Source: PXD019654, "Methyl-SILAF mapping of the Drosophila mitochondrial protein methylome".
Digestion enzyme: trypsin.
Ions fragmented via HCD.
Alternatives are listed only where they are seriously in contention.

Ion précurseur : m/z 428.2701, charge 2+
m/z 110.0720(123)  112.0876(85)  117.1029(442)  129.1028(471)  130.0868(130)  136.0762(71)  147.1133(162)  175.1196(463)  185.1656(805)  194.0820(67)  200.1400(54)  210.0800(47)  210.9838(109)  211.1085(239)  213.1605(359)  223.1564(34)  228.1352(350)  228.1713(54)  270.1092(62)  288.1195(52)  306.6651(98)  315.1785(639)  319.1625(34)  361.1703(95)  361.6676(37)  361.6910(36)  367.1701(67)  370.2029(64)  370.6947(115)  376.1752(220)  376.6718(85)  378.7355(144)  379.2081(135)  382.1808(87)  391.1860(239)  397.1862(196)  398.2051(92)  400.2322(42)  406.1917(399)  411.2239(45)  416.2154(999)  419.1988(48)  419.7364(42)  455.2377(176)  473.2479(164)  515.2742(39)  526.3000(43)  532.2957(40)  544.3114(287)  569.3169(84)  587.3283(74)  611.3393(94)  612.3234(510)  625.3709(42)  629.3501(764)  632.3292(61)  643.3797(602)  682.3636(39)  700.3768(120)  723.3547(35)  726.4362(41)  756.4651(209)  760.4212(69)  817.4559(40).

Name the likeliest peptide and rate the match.
1. VLVKPGDK	secure

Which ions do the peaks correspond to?
- 129.1028: y1-H2O
- 130.0868: y1-NH3
- 147.1133: y1
- 185.1656: a2
- 213.1605: b2
- 270.1092: internal-PGD
- 319.1625: y3
- 378.7355: y7²⁺
- 398.2051: y4-H2O
- 416.2154: y4
- 526.3000: y5-H2O
- 544.3114: y5
- 625.3709: y6-H2O
- 643.3797: y6
- 756.4651: y7

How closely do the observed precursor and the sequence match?
The theoretical value, m/z 428.2686, yields a relative error of +3.6 ppm.

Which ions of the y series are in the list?
y1, y3, y4, y5, y6 and y7.

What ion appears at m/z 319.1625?
The ion y3 gives the peak at m/z 319.1625; it corresponds to the last 3 residues (GDK), charge 1+.